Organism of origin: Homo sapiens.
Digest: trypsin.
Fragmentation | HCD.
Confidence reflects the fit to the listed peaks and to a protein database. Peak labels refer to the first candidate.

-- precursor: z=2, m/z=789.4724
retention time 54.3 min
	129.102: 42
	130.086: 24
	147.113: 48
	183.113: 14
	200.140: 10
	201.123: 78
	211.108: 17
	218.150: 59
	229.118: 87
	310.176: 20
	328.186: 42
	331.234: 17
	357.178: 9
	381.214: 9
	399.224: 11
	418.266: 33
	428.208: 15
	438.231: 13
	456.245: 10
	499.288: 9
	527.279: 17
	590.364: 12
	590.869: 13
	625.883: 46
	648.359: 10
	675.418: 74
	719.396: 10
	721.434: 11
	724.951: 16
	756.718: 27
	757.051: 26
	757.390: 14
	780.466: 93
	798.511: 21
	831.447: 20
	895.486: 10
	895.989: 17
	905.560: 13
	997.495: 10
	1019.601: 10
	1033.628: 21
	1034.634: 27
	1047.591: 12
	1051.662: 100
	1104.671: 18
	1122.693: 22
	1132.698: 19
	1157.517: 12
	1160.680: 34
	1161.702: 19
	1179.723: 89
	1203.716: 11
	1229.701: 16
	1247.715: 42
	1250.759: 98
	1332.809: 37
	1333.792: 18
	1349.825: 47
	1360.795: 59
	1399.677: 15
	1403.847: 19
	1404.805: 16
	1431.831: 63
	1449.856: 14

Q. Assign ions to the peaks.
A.
mz,ion
129.102,y1-H2O+
130.086,y1-NH3+
147.113,y1+
200.140,y2-H2O+
201.123,a2+
211.108,b2-H2O+
218.150,y2+
229.118,b2+
310.176,b3-H2O+
328.186,b3+
331.234,y3+
381.214,b4-H2O+
399.224,b4+
418.266,y4+
438.231,b5-H2O+
456.245,b5+
499.288,a6+
527.279,b6+
590.364,y12++
590.869,y12++ M+1
625.883,y13++
675.418,y14++
724.951,y15++
780.466,prec-H2O++
798.511,y8+
1019.601,a11+
1034.634,y10-NH3+
1047.591,b11+
1051.662,y10+
1122.693,y11+
1160.680,b12+
1161.702,y12-H2O+
1179.723,y12+
1229.701,b13-H2O+
1247.715,b13+
1250.759,y13+
1332.809,y14-NH3+
1349.825,y14+
1360.795,b14+
1431.831,b15+

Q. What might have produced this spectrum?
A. EVVAGAPRPGLLSLAK, probability 99%

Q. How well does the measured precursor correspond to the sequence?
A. That is an error of +0.1 ppm, since the calculated m/z is 789.4723.

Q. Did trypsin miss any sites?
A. Count: 0.

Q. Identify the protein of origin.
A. Protein Wiz (WIZ, O95785), residues 940 to 955.